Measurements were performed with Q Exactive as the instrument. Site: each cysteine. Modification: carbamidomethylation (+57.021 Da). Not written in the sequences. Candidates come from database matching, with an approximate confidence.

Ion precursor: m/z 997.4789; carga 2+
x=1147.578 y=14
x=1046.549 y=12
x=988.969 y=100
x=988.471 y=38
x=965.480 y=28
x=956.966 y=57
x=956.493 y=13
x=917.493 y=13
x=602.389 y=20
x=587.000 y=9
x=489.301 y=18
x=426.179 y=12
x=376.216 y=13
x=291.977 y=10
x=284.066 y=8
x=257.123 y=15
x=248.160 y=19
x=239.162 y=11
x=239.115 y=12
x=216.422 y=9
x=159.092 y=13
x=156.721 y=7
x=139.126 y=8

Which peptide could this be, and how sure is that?
QQWEM(+15.99)KTEEADLLQTK (99%)

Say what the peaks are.
159.092	W immonium
239.115	b2-H2O
248.160	y2
257.123	b2
376.216	y3
426.179	b3-NH3
489.301	y4
602.389	y5
917.493	y8
965.480	precursor-CH4SO²⁺
988.471	precursor-H2O²⁺
988.969	precursor-NH3²⁺
1046.549	y9
1147.578	y10

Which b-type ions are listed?
b2.